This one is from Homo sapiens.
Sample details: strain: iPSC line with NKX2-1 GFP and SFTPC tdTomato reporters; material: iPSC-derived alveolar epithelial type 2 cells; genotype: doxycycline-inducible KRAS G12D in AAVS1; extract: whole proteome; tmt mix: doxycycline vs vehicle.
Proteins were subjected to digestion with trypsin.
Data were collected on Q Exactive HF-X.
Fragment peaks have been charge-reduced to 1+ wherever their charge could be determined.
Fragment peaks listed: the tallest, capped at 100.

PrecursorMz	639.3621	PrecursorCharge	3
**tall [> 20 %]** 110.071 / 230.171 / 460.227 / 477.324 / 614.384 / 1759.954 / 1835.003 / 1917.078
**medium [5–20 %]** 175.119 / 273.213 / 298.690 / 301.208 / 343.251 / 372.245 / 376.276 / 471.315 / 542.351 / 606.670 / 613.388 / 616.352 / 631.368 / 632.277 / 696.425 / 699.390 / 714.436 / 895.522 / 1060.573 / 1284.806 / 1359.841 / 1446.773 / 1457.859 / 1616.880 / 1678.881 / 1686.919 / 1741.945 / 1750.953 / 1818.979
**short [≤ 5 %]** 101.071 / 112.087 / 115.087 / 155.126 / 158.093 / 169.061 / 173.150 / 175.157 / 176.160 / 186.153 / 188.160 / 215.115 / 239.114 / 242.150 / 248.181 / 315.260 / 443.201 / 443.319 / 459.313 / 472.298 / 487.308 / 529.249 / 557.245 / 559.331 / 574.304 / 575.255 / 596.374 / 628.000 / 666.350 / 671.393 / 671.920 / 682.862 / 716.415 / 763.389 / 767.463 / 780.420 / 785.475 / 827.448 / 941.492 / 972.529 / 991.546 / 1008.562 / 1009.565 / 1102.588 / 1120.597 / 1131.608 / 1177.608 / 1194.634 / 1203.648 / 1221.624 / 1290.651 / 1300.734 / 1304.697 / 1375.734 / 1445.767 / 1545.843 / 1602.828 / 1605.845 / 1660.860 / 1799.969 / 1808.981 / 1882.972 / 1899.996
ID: (+229.16)-AAVAATAAAK(+229.16)GN(+0.98)GGGGGR (confidence 99%)
Molecular formula: C74[13C]8H140N24[15N]2O26
Monoisotopic mass: 1915.0641 Da
Mass error: +0.2 ppm
Measured neutral mass: 1915.064 Da
Matched peaks: [(175.119, "y1"), (460.227, "y6"), (575.255, "y7"), (632.277, "y8"), (1060.573, "y10"), (1131.608, "y11"), (1445.767, "y15"), (301.208, "b1"), (372.245, "b2"), (471.315, "b3"), (542.351, "b4"), (613.388, "b5"), (714.436, "b6"), (785.475, "b7"), (1284.806, "b10"), (158.093, "y1-NH3"), (215.115, "y2-NH3"), (443.201, "y6-NH3"), (696.425, "b6-H2O"), (767.463, "b7-H2O"), (273.213, "a1"), (443.319, "a3"), (242.150, "internal AVA"), (112.087, "imm R-NH3"), (230.171, "tag ion")]